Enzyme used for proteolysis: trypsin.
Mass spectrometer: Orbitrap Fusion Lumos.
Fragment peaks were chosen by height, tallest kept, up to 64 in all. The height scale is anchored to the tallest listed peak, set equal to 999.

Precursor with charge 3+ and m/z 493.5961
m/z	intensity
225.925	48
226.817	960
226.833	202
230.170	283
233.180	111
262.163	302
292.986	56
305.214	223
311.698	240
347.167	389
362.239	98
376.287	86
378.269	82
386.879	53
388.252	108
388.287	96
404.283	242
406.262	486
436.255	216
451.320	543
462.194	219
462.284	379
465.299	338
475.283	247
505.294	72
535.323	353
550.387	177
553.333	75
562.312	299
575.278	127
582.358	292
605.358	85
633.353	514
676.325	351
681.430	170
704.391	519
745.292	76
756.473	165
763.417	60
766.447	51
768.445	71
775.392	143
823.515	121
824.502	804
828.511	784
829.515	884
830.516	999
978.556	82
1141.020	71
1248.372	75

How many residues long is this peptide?
Length: 12 residues.

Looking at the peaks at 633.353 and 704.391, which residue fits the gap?
Subtraction gives 71.038, which matches the residue mass of alanine (A) (71.037).

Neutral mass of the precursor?
1477.766 Da, which is the difference m/z − 1.00728 multiplied by 3.

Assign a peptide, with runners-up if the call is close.
1. [TMTpro]-EAGAAVTLDGDR - firm

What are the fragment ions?
704.39 -> b5 | 633.35 -> b4 | 406.26 -> a1 | 347.17 -> y3 | 676.33 -> y6 | 562.31 -> b3 | 305.21 -> whole tag | 462.19 -> y4 | 775.39 -> y7 | 575.28 -> y5 | 605.36 -> a4 | 505.29 -> b2

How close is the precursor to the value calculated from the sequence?
Against the calculated m/z of 493.5972, the error is -2.2 ppm.

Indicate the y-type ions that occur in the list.
y3, y4, y5, y6 and y7.

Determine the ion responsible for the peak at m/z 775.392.
For m/z 775.392, the assignment is y7: the last 7 residues (VTLDGDR), charge 1+.